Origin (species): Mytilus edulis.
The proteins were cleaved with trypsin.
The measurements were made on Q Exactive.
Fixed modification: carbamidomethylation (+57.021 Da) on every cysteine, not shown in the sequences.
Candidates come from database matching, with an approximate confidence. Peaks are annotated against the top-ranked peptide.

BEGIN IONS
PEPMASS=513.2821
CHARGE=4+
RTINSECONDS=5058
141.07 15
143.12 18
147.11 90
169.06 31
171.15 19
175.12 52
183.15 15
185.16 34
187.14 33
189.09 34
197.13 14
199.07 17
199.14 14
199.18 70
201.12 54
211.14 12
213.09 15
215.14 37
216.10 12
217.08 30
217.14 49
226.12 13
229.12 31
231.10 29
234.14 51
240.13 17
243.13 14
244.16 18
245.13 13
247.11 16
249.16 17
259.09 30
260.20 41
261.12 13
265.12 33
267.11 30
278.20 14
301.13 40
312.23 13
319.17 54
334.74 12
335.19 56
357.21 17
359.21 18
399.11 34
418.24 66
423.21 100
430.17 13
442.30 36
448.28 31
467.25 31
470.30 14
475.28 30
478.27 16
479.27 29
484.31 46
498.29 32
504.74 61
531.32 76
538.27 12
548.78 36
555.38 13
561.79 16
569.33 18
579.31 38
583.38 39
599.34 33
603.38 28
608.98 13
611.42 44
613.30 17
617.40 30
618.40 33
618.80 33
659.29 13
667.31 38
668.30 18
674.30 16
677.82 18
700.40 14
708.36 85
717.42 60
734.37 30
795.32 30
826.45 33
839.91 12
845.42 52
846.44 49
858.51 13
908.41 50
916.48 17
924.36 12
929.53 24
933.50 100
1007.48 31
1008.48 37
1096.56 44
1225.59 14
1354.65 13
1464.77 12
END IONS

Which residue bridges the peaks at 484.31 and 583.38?
Gap of 99.07 observed, consistent with residue mass 99.07 for valine (V).

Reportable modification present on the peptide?
No.

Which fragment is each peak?
y_1+ +K: 147.11
y_2+ +L: 260.20
y_4+ +NT: 475.28
y_5+ +K: 603.38
y_6+ +N: 717.42
y_6++: 359.21
y_8+ +SE: 933.50
y_8++: 467.25
y_9+ +Y: 1096.56
y_9++: 548.78
y_10+ +E: 1225.59
y_10++: 613.30
y_11+ +E: 1354.65
y_11++: 677.82
y_12++ +L: 734.37
b_4+: 484.31
b_5+ +V: 583.38
y_6-NH3+: 700.40
y_8-NH3+: 916.48
y_14-NH3++: 839.91
b_4-NH3++: 234.14
a_2+: 199.18
a_5+: 555.38
internal-KEV: 357.21
internal-IKEV: 470.30

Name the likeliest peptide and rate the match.
IIKEVLEEYSENKNTLK, confident

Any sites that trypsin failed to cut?
It contains 2, located after K3 and K13.

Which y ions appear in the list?
y1, y2, y4, y5, y6, y8, y9, y10, y11 and y12.